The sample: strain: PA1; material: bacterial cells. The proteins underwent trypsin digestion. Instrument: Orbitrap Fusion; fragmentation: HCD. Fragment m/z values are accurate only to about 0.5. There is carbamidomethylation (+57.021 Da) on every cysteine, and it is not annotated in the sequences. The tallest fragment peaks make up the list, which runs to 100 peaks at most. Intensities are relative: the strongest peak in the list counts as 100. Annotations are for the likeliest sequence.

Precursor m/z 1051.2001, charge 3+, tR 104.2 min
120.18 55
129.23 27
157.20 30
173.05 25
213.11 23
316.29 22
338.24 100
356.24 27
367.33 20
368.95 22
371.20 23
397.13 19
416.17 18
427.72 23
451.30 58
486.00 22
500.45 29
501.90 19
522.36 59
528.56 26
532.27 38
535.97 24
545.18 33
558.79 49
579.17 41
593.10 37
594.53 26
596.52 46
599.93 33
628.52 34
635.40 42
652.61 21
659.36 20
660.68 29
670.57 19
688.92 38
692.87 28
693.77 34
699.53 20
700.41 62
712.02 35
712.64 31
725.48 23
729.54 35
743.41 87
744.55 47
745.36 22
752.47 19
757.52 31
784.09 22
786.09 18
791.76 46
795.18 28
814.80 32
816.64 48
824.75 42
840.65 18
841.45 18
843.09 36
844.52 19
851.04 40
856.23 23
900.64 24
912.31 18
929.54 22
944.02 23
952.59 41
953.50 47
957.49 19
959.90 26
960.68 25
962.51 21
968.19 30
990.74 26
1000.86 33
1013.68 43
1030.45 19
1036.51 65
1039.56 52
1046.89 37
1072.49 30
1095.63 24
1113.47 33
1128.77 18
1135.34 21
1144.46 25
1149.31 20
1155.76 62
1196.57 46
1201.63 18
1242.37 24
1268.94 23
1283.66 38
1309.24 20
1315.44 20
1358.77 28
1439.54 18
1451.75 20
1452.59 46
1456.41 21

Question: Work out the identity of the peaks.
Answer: [(338.24, "y2 +YR"), (451.30, "y3 +I"), (522.36, "y4 +A"), (952.59, "y8"), (1196.57, "y10 +DE"), (1451.75, "y13 +AAL"), (1072.49, "y19++"), (594.53, "b6"), (1155.76, "b10"), (851.04, "b15++"), (1036.51, "b19++"), (157.20, "a2 or y1-H2O"), (120.18, "immonium F")]

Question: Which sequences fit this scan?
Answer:
1) AILAKPDWLFLDESTAALDEETEAAIYR (confidence 99%)

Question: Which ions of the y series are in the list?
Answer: y2, y3, y4, y8, y10, y13 and y19.

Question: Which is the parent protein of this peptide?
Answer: ABC transporter ATP-binding protein/permease (KEC54_25770, A0AAX3WI68), residues 627 to 654 (shared; other genes: 1).

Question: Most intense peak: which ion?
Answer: You are looking at y2 at m/z 338.24, which corresponds to the last 2 residues (YR), charge 1+.

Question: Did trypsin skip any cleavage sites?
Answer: No missed cleavages.